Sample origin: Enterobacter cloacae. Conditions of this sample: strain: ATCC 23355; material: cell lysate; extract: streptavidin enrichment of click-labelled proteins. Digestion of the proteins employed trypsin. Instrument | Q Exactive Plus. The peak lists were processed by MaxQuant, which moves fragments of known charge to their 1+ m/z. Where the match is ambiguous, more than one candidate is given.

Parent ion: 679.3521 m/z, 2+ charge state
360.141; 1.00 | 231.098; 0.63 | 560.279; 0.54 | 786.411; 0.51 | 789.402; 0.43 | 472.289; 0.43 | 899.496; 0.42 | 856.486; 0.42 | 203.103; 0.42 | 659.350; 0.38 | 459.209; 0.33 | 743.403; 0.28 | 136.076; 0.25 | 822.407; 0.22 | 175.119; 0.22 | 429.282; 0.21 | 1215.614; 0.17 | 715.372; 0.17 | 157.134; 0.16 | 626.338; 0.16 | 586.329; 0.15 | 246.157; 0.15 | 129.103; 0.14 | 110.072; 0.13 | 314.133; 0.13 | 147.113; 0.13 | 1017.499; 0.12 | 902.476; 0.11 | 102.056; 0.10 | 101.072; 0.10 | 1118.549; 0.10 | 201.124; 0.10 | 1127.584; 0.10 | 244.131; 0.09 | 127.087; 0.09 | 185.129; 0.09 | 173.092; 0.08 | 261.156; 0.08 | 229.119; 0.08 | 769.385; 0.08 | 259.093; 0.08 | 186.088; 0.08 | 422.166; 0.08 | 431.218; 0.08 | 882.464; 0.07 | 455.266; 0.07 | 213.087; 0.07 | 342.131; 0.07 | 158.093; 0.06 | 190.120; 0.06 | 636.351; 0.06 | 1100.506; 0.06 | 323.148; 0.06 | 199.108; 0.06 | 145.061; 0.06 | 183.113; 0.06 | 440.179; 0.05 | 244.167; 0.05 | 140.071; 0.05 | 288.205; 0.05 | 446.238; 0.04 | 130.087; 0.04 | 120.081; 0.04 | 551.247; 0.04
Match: TEEVIAENPGK(carb)K - 0.90
PTMs: carbamylation on K11; Calculated mass: 1356.6885 Da; Mass error: +0.8 ppm; Cleavages seen: 8 of 11; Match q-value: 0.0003
Peak assignments: Imm-E = 102.056; y1-H2O = 129.103; y1-NH3 = 130.087; y1 = 147.113; int(IA-CO) = 157.134; int(IA) = 185.129; int(EV-CO) = 201.124; a2 = 203.103; b2-H2O = 213.087; int(EV) = 229.119; b2 = 231.098; int(EE) = 259.093; b3-H2O = 342.131; b3 = 360.141; y4-NH3 = 455.266; b4 = 459.209; y4 = 472.289; y5 = 586.329; y6 = 715.372; y7-NH3 = 769.385; y7 = 786.411; y8-NH3 = 882.464; y8 = 899.496